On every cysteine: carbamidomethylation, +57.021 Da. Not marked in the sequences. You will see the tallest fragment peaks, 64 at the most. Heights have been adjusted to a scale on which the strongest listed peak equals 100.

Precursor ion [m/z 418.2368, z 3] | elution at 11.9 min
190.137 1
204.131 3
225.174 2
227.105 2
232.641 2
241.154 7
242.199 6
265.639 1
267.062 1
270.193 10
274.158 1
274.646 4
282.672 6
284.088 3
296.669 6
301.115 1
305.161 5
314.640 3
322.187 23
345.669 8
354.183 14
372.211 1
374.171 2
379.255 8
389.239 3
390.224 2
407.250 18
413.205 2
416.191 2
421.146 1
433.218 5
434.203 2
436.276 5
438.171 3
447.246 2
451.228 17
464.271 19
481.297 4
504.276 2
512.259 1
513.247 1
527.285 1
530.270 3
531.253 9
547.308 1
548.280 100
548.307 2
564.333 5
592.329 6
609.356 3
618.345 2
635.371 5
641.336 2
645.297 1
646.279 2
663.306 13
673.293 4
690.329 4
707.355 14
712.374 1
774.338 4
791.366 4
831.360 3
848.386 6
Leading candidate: AKDLLAHGAATGK
Est. probability: 0.90
Next best: none found
Formula: C54H93N17O17
Share of listed intensity explained: 2%
Measured neutral mass: 1251.689 Da
Residues whose order the peaks leave open: A1-K2, D3-L5, G8-T11, G12-K13
Peak annotations:
y2 +GK 204.131
y6 504.276
y7 +H 641.336
y8 +A 712.374
y11^2 +DLL 527.285
Looks chimeric with: RLHGQDPEFR (3+, m/z 418.88): b2 270.193, y2 322.187, b3 407.250, y3 451.228, b4 464.271, y4 548.280, b5 592.329, y5 663.306, b6 707.355, y6 791.366, y7 848.386

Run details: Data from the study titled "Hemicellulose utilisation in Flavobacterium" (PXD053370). The biological material was derived from Flavobacterium sp. F52. The sample: strain: DSM2064 (UW101); material: whole cells; medium: minimal A medium with xyloglucan. enzyme=trypsin. Instrument of acquisition: Orbitrap Fusion.